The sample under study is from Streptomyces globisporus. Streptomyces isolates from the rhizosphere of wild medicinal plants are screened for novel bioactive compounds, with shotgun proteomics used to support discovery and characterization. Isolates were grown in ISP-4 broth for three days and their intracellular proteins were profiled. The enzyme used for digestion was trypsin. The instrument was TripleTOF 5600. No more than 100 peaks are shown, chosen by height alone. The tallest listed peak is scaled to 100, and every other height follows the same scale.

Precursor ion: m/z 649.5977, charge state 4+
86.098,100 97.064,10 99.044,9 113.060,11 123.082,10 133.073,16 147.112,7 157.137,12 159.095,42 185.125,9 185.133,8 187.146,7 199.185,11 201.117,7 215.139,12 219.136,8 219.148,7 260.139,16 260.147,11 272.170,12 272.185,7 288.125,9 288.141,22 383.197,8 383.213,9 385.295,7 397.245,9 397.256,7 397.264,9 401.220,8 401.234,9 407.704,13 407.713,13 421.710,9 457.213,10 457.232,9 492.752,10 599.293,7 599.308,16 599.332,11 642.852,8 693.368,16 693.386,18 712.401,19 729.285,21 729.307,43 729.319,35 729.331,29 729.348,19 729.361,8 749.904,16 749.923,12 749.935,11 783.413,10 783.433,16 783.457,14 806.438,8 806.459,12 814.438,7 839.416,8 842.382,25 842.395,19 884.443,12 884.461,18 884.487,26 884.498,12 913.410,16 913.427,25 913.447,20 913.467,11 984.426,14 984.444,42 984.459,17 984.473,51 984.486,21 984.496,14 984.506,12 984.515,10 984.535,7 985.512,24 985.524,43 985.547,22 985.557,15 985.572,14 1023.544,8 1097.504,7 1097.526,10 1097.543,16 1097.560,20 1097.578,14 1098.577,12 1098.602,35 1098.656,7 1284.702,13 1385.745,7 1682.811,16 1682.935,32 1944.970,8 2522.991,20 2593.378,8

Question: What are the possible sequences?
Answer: {"AQREEDLAALLTWLTTALSDHIK": "very high"}

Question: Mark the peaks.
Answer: 86.098 (imm(L/I)); 984.473 (b9); 985.524 (y9); 729.319 (b6); 1098.602 (y10); 1682.935 (y15); 884.487 (y8); 913.447 (b8); 1097.560 (b10); 712.401 (y6); 842.395 (b7); 599.308 (y5); 783.433 (y7); 693.368 (y12^2); 1284.702 (y11); 749.923 (y13^2); 806.459 (y14^2); 383.213 (y7-H2O^2); 421.710 (b7^2); 401.220 (LTW internal); 642.852 (y11^2); 147.112 (y1); 1385.745 (y12); 397.256 (y3)

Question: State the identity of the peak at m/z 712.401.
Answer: That's y6 at m/z 712.401, in other words the last 6 residues (LSDHIK), charge 1+.

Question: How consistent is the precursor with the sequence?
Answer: Taking 649.5999 as the calculated m/z, the error equals -3.4 ppm.

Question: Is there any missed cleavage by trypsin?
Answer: 1, located after R3.